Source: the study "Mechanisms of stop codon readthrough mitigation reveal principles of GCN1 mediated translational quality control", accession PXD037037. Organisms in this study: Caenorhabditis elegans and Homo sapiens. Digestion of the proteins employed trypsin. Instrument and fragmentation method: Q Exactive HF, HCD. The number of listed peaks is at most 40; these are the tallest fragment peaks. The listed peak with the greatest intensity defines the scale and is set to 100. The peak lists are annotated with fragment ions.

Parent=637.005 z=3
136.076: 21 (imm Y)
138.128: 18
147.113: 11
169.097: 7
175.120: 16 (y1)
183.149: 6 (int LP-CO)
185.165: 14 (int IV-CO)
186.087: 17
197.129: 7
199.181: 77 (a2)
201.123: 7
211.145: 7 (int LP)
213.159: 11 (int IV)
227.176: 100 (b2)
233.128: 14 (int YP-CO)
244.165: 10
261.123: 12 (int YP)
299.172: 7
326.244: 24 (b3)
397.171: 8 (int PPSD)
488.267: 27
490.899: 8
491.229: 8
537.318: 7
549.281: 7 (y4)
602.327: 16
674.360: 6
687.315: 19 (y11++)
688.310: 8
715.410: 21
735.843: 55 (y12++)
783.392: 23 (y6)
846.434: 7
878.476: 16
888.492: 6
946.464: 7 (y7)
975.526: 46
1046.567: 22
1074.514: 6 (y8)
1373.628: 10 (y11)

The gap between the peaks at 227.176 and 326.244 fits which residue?
The spacing of 99.068 matches valine (V), whose residue mass is 99.068.

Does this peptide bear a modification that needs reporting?
Nope.

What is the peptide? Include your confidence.
IIVLPPSDQYPHWTSR
P(correct): 0.99

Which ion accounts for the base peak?
m/z 227.176 corresponds to b2, i.e. the first 2 residues (II), charge 1+.

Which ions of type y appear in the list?
y1, y4, y6, y7, y8, y11 and y12.